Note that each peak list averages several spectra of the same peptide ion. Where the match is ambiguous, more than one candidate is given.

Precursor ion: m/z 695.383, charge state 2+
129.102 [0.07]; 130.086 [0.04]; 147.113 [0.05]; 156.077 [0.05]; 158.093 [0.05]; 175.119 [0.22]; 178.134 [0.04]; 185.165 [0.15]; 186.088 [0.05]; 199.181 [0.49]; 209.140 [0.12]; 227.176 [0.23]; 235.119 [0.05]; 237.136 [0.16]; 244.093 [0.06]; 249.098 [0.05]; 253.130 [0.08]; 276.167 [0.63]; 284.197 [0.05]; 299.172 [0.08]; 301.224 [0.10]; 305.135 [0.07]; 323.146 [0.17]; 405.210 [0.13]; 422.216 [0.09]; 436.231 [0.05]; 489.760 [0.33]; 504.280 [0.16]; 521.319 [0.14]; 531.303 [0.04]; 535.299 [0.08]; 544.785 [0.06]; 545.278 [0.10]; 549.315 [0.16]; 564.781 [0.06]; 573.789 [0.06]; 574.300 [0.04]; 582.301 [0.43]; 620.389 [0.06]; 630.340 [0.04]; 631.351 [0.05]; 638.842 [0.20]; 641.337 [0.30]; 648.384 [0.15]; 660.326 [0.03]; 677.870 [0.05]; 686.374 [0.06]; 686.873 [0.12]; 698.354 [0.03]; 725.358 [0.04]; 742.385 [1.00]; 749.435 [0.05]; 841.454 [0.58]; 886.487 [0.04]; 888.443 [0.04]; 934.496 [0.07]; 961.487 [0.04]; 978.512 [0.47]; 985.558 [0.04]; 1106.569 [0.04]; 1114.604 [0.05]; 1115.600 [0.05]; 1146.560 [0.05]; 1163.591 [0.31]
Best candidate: LIGQHVTHVETR - almost certain, 99%
Mods: none
Monoisotopic mass: 1388.7524 Da
Taxon: Escherichia coli
Order not fixed by the main ion series: none
Annotated peaks: 742.385 -> y6, 276.167 -> y2, 841.454 -> y7, 199.181 -> a2, 978.512 -> y8, 582.301 -> y10 2+, 489.760 -> y8 2+, 1163.591 -> y10, 641.337 -> y5, 227.176 -> b2, 175.119 -> y1, 638.842 -> y11 2+, 323.146 -> int GQH, 504.280 -> y4, 237.136 -> int HV, 549.315 -> b5, 648.384 -> b6, 521.319 -> a5, 405.210 -> y3, 686.873 -> parent-NH3 2+, 209.140 -> int HV-CO, 545.278 -> y9-NH3 2+, 422.216 -> int GQHV, 299.172 -> int IGQ, 620.389 -> a6, 573.789 -> y10-NH3 2+, 686.374 -> parent-H2O 2+, 544.785 -> y9-H2O 2+, 1115.600 -> b10 isotope, 284.197 -> b3, 158.093 -> y1-NH3, 1114.604 -> b10, 1146.560 -> y10-NH3, 436.231 -> int IGQH, 631.351 -> b6-NH3, 749.435 -> b7, 186.088 -> int GQ, 574.300 -> y10-NH3 2+ isotope, 725.358 -> y6-NH3, 961.487 -> y8-NH3, 531.303 -> b5-H2O, 1106.569 -> y9, 886.487 -> b8, 985.558 -> b9

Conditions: The sample under study is from Escherichia coli. The peptide ions were fragmented by HCD.